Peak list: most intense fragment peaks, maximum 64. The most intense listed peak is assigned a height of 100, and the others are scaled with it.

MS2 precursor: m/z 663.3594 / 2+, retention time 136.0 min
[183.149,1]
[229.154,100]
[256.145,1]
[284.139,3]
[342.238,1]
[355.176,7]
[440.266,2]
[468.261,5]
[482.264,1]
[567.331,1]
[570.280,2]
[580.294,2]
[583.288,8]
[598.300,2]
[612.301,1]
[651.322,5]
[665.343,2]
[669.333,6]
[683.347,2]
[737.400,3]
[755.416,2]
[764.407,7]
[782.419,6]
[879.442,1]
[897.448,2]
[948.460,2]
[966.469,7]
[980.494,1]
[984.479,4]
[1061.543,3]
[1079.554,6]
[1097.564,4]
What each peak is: {"229.154": "y2", "342.238": "y3", "598.300": "b6", "669.333": "b7", "782.419": "b8", "897.448": "b9", "984.479": "b10", "1097.564": "b11", "580.294": "b6-H2O", "651.322": "b7-H2O", "764.407": "b8-H2O", "879.442": "b9-H2O", "966.469": "b10-H2O", "1079.554": "b11-H2O", "256.145": "int. PW-CO", "284.139": "int. PW", "355.176": "int. PWA", "468.261": "int. PWAI", "583.288": "int. PWAID"}
First choice: VGGTPWAIDSLPL
Estimated probability: 99%
Mods: none | Molecular formula: C62H96N14O18 | Monoisotopic mass: 1324.7027 Da | Share of listed intensity explained: 89% | Bond coverage: 6 of 12 | Observed mass: 1324.704 Da | Termini: one end was not made by the enzyme

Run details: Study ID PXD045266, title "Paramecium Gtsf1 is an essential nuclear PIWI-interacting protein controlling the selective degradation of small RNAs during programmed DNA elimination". organism=Paramecium triaurelia. Experimental condition: strain: 51; material: whole cells; time: about 1.5 h before onset of autogamy; extract: anti-FLAG immunoprecipitation. The protein sample was treated with trypsin for digestion. Spectrometer: LTQ Orbitrap Elite.